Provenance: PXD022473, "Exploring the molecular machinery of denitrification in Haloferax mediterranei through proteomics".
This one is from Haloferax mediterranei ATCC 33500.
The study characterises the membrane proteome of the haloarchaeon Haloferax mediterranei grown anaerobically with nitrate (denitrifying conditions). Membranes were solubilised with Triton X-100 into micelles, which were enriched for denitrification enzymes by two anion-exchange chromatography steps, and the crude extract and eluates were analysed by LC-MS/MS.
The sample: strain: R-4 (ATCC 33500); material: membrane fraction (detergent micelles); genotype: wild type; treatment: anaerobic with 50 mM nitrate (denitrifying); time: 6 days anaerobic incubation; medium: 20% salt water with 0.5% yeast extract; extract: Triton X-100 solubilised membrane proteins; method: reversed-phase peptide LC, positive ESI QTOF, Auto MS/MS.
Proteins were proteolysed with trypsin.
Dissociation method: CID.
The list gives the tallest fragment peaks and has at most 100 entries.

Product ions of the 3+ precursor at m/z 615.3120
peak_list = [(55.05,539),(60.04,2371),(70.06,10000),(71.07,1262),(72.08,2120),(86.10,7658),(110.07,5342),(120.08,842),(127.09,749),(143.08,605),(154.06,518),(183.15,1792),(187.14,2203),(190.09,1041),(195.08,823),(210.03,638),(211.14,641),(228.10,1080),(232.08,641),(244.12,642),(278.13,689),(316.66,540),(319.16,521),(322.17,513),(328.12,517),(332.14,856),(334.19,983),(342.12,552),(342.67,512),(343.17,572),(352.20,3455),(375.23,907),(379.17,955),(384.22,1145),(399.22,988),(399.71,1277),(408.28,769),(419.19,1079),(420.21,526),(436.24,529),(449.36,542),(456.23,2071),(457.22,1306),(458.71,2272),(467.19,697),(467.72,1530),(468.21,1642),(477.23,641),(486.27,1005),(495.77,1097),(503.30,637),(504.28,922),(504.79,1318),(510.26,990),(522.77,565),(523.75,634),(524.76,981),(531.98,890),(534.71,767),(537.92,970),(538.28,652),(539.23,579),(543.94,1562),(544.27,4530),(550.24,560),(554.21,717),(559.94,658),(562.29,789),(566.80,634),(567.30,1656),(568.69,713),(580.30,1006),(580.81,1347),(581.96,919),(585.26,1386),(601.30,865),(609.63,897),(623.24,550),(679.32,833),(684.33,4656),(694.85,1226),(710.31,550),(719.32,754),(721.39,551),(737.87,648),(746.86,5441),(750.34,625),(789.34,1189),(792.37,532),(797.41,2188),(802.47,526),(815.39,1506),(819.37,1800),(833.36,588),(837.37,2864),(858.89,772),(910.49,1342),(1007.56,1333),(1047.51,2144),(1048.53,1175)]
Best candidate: TLHPEDGSPIIVEHGDK
Match probability: 0.99
Elemental formula: C80H126N22O28; Monoisotopic mass: 1842.9112 Da; Precursor mass error: +1.6 ppm; Share of listed intensity explained: 59%; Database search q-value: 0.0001; Protein match: Membrane protein (aniA, I3R6M2); Protein positions: 259-275; Species: Haloferax mediterranei
Interpreted peaks: 60.04 = immonium S; 70.06 = immonium P; 71.07 = immonium P 13C; 72.08 = immonium V; 86.10 = immonium L/I; 110.07 = immonium H; 187.14 = a(2); 319.16 = y(3); 334.19 = b(3)-H2O; 342.67 = y(6)^2+; 352.20 = b(3); 399.22 = y(7)^2+; 419.19 = b(8)^2+; 456.23 = y(4); 458.71 = b(9)-H2O^2+; 467.72 = b(9)^2+; 468.21 = b(9)^2+ 13C; 495.77 = y(9)-NH3^2+; 504.28 = y(9)^2+; 567.30 = y(11)-H2O^2+; 580.81 = b(11)^2+; 585.26 = y(5); 609.63 = precursor-NH3^3+; 684.33 = y(6); 694.85 = b(13)^2+; 737.87 = y(14)-H2O^2+; 746.86 = y(14)^2+; 750.34 = b(7); 797.41 = y(7); 815.39 = y(15)^2+; 819.37 = b(8)-H2O; 837.37 = b(8); 910.49 = y(8); 1007.56 = y(9); 1047.51 = b(10)